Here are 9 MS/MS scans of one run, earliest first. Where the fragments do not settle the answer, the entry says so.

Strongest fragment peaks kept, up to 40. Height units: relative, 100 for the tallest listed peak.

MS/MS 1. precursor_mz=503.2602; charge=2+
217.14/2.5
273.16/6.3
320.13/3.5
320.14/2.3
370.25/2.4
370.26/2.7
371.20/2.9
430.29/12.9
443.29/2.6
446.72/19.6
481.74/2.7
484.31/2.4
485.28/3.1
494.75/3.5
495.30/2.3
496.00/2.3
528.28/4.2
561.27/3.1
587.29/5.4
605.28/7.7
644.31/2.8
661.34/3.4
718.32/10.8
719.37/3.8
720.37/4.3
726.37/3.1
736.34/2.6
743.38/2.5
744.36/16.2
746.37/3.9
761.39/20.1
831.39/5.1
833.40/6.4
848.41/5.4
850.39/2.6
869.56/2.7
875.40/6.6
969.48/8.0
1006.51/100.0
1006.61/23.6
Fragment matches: y3+ +VRR 430.29, y4++ +D 273.16, y6+ +TD 761.39, y7++ +M 446.72, b7+ 831.39, y4-NH3+ 528.28, y6-H2O+ 743.38, y6-NH3+ 744.36, y7-NH3+ 875.40, a2+ 217.14, precursor-NH3++ 494.75, int DVR 371.20
Top candidate: IMTDDVRR
Match probability: 99%
Matched intensity: 31%

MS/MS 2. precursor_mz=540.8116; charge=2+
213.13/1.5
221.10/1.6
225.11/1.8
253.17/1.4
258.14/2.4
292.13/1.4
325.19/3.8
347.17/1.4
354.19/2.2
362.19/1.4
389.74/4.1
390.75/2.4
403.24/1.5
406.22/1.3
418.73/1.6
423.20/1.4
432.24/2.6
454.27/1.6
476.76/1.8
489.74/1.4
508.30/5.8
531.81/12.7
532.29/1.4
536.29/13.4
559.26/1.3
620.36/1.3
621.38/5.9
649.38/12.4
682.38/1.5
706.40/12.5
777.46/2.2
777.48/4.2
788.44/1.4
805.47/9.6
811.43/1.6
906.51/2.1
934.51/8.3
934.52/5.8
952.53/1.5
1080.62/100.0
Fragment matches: y4+ 432.24, y6+ +HL 682.38, y7+ +E 811.43, y7++ 406.22, b4+ 536.29, b5+ +L 649.38, b5++ 325.19, b6+ +G 706.40, b7+ +V 805.47, b7++ 403.24, b8+ +E 934.51, y2-H2O+ 258.14, b2-NH3+ 253.17, b7-NH3+ 788.44, a4+ 508.30, a5+ 621.38, a8+ 906.51, precursor-H2O++ 531.81, precursor-NH3++ 532.29, precursor+ 1080.62
Top candidate: LREHLGVEK
Match probability: 99%
Matched intensity: 83%

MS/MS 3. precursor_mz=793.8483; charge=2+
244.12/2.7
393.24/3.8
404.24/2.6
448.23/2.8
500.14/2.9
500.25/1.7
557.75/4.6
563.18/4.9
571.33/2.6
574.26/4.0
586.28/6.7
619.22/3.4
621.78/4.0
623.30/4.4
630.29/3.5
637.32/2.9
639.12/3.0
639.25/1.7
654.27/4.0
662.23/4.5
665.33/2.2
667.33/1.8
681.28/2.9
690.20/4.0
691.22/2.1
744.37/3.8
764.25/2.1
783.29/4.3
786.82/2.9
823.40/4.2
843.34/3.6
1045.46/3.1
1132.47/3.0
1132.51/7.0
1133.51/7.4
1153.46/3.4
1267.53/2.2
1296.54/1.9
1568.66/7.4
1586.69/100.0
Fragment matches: y5+ 665.33, y8+ +HDQ 1045.46, y9+ +S 1132.51, y9-H2O++ 557.75, precursor+ 1586.69, y9+ isotope 1133.51
Top candidate: GAYYSHDQTEPYR
Match probability: 90%
Matched intensity: 52%

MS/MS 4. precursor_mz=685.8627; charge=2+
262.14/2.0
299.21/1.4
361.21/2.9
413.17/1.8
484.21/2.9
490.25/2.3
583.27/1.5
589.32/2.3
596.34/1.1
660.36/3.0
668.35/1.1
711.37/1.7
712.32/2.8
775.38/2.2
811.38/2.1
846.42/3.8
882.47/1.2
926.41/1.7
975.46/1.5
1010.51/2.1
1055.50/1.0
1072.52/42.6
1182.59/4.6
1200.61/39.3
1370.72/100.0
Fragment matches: y2+ +DK 262.14, y3+ +V 361.21, b9+ 1010.51, precursor+ 1370.72
Top candidate: KLDAHM[+15.9949]QGLVDK
Match probability: 60%
Alternative assignments: another sequence or form (prob. 40%)

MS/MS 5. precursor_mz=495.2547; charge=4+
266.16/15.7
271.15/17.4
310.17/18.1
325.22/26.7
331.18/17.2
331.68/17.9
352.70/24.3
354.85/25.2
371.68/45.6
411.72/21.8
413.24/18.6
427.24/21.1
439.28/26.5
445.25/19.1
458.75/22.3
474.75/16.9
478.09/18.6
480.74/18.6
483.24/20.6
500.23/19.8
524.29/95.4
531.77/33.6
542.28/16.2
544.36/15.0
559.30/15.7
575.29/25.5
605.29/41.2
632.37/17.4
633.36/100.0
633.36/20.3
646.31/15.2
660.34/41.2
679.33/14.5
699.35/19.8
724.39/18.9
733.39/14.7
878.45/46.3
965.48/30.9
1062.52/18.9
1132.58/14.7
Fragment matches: y8+ 878.45, y9+ +S 965.48, y9++ 483.24, y10+ +P 1062.52, y10++ 531.77, y10+++ 354.85, y11++ +S 575.29, b3+ +GRG 271.15, b6+ +PVG 524.29, b7++ +H 331.18, b10++ +APS 458.75, y5-H2O++ 310.17, b12-NH3++ 542.28, int PVGHAP 559.30
Top candidate: GRGPVGHAPSPSGPSDHLPR
Match probability: 90%
Matched intensity: 38%

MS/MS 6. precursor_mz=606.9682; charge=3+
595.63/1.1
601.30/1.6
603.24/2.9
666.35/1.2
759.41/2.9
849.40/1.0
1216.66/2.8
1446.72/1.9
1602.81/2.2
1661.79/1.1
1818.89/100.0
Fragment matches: y7+ 759.41, y11+ 1216.66, y12++ +D 666.35, y13+ +D 1446.72, y14+ +R 1602.81, b5+ 603.24, precursor-NH3+++ 601.30, precursor+ 1818.89
Top candidate: SERDDLMGRPYGLGPR
Match probability: 90%
Matched intensity: 97%

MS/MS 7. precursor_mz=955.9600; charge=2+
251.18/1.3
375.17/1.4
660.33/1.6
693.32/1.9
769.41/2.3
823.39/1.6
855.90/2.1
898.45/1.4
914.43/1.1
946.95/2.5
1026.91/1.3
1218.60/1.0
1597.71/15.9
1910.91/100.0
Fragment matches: y6+ 660.33, y13++ 693.32, y15+ +PD 1597.71, y16++ +L 855.90, b8+ 769.41, b9+ +E 898.45, precursor-H2O++ 946.95, precursor+ 1910.91
Top candidate: VTLPDGSVETHDADEGIR
Match probability: 90%
Matched intensity: 94%

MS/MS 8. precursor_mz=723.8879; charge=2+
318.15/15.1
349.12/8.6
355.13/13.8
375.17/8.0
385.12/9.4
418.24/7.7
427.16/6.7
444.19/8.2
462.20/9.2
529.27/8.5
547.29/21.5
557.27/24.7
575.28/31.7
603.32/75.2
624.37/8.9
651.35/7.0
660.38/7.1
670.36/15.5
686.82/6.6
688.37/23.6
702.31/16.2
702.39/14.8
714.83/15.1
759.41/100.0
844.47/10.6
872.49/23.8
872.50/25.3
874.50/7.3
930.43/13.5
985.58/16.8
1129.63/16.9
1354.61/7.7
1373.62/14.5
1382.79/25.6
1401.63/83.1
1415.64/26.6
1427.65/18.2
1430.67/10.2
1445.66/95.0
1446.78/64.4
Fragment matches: y4+ 418.24, y6+ +GQ 603.32, y7+ +V 702.39, y8+ +G 759.41, y9+ +L 872.50, y10+ +L 985.58, y12+ +GS 1129.63, b3+ +LGM[+15.9949] 318.15, b4+ +G 375.17, b5+ +S 462.20, b6+ +L 575.28, b7+ +L 688.37, b9+ +GV 844.47, y5-NH3+ 529.27, b5-H2O+ 444.19, b6-H2O+ 557.27, b7-CH4SO+ 624.37, b7-H2O+ 670.36, a6+ 547.29, a7+ 660.38, precursor+ 1446.78, int GM[+15.9949]GS 349.12
Top candidate: LGM[+15.9949]GSLLGVGQGSVR
Match probability: 99%
Matched intensity: 57%

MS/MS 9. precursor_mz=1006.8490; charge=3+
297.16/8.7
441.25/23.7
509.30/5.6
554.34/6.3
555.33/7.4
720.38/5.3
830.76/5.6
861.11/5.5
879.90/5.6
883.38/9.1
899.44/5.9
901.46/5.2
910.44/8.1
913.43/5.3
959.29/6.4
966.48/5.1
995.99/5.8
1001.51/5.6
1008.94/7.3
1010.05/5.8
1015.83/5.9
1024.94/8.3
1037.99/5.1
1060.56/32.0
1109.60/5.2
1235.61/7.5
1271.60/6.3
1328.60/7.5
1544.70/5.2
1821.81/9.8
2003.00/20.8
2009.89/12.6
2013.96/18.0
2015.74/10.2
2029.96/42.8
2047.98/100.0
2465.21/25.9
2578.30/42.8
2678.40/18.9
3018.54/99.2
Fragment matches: y9+ 1109.60, y20++ 1060.56, y23+ +C[+57.0215]NA 2465.21, y24+ +I 2578.30, b5+ 441.25, b9+ 899.44, precursor+ 3018.54
Top candidate: AGNVVIC[+57.0215]NAPGTGVADDKAVYAYVPDIIR
Match probability: 60%
Alternative assignments: another sequence or form (prob. 40%)

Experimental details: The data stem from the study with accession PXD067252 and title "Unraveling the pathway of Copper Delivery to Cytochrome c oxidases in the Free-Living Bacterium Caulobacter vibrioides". Biological source: Caulobacter vibrioides NA1000. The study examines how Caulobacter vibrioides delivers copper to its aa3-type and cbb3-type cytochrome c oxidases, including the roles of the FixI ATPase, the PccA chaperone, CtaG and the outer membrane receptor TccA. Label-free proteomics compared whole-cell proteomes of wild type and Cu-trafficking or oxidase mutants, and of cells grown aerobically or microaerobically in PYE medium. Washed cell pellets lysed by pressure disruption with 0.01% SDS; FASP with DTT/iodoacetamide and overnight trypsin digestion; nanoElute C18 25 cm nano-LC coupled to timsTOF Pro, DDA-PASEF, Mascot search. Experimental condition: strain: NA1000; material: whole cells. Proteolysis was carried out with trypsin. Which instrument? timsTOF Pro.